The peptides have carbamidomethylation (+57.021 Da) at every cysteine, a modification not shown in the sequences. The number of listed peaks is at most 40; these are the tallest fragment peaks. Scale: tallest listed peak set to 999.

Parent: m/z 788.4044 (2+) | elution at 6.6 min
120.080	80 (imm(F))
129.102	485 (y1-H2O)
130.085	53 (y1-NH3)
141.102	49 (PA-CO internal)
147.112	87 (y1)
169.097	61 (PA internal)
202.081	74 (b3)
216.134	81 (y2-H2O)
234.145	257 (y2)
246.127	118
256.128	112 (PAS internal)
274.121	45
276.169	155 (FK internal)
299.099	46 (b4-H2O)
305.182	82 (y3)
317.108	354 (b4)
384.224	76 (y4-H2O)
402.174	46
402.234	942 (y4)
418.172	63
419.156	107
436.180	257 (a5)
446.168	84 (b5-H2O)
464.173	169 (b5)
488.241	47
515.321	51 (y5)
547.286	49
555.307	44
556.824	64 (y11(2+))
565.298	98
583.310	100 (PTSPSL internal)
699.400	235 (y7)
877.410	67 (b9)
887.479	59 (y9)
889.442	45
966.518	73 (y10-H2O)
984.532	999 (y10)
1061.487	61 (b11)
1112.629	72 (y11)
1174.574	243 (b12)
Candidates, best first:
1) SGGDFKPTSPSLPASK (0.99)
Monoisotopic mass: 1574.7940 Da
Explained intensity: 89%
Neutral mass: 1574.794 Da
Order taken from the database: S1-G3, T8-S9, P10-S11

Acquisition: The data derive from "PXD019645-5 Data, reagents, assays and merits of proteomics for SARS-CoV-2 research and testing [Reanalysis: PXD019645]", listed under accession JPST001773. Peptides were generated by digestion with trypsin. Acquisition instrument: Orbitrap Fusion Lumos.